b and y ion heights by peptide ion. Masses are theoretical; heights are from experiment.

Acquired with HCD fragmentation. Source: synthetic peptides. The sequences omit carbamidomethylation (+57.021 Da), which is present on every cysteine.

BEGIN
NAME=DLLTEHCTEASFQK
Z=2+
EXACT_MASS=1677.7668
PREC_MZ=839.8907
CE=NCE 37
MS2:
147.113 0.280 <y1+>
229.118 1.000 <b2+>
275.171 0.180 <y2+>
342.202 0.210 <b3+>
422.240 0.150 <y3+>
443.250 0.090 <b4+>
509.272 0.170 <y4+>
554.248 0.140 <y9++>
572.293 0.040 <b5+>
580.309 0.150 <y5+>
669.293 0.050 <y11++>
709.352 0.300 <y6+>
725.835 0.040 <y12++>
810.399 0.170 <y7+>
869.382 0.150 <b7+>
970.430 0.380 <y8+>
1099.472 0.210 <b9+>
1107.489 0.160 <y9+>
1170.510 0.160 <b10+>
1236.531 0.070 <y10+>
1257.542 0.100 <b11+>
1337.579 0.090 <y11+>
END

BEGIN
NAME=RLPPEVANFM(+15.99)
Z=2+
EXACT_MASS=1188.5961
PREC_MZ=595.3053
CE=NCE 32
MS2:
166.053 0.970 <y1+>
270.192 0.330 <b2+>
313.122 0.660 <y2+>
346.708 0.080 <b6++>
367.245 0.040 <b3+>
382.227 0.090 <b7++>
427.165 0.090 <y3+>
498.202 0.030 <y4+>
512.782 0.080 <b9++>
593.341 0.630 <b5+>
692.409 0.460 <b6+>
763.446 0.470 <b7+>
877.489 1.000 <b8+>
920.418 0.120 <y8+>
1024.557 0.280 <b9+>
END

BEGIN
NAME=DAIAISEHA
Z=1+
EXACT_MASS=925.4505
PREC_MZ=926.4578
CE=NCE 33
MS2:
187.071 0.080 <b2+>
227.114 1.000 <y2+>
300.155 0.720 <b3+>
356.156 0.190 <y3+>
371.193 0.910 <b4+>
443.188 0.620 <y4+>
484.277 0.180 <b5+>
556.273 0.240 <y5+>
571.309 0.050 <b6+>
627.310 0.200 <y6+>
811.431 0.040 <y8+>
837.410 0.130 <b8+>
END

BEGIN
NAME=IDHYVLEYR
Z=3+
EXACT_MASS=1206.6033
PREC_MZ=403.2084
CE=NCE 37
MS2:
175.119 0.490 <y1+>
229.118 0.010 <b2+>
338.182 1.000 <y2+>
340.192 0.010 <y5++>
366.177 0.740 <b3+>
467.225 0.450 <y3+>
529.241 0.170 <b4+>
580.309 0.300 <y4+>
628.309 0.060 <b5+>
679.377 0.180 <y5+>
842.441 0.220 <y6+>
END

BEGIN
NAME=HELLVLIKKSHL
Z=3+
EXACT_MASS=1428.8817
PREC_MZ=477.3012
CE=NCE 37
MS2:
132.102 0.333 <y1+>
267.109 0.586 <b2+>
269.161 0.345 <y2+>
306.695 0.057 <y5++>
356.193 0.460 <y3+>
363.237 0.057 <y6++>
380.193 0.552 <b3+>
419.779 0.080 <y7++>
484.288 0.379 <y4+>
493.277 1.000 <b4+>
592.345 0.908 <b5+>
612.383 0.529 <y5+>
705.429 0.322 <b6+>
725.467 0.276 <y6+>
838.551 0.161 <y7+>
937.619 0.080 <y8+>
END